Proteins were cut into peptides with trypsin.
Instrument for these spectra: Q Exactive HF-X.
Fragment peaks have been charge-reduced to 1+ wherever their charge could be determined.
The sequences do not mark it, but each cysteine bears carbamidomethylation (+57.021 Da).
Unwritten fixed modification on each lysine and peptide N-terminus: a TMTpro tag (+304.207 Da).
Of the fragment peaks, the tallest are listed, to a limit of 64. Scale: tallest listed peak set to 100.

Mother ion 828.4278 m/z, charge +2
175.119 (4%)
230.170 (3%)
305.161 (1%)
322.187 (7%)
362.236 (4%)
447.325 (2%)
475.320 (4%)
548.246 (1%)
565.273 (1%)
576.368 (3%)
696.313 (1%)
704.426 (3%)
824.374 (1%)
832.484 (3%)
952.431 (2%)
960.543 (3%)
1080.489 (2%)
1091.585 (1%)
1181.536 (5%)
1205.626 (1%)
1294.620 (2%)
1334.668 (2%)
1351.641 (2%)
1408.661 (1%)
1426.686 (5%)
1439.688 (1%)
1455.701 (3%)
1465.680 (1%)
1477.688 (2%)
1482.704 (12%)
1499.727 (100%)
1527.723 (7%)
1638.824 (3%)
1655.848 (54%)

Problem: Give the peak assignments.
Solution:
y1	175.119
y2	322.187
y4	565.273
y5	696.313
y6	824.374
y7	952.431
y8	1080.489
y9	1181.536
y10	1294.620
b1	362.236
b2	475.320
b3	576.368
b4	704.426
b5	832.484
b6	960.543
b7	1091.585
b8	1205.626
b9	1334.668
y2-NH3	305.161
y4-NH3	548.246
a2	447.325
p	1655.848

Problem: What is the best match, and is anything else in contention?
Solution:
1. GITQQQMNEFR, 99%

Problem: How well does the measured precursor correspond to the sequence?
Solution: Theory gives m/z 828.4284; the error is then -0.7 ppm.

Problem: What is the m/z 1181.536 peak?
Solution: The peak at m/z 1181.536 is y9: the last 9 residues (TQQQMNEFR), charge 1+.

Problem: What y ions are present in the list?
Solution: y1, y2, y4, y5, y6, y7, y8, y9 and y10.

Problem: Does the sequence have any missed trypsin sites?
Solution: Missed cleavages: none.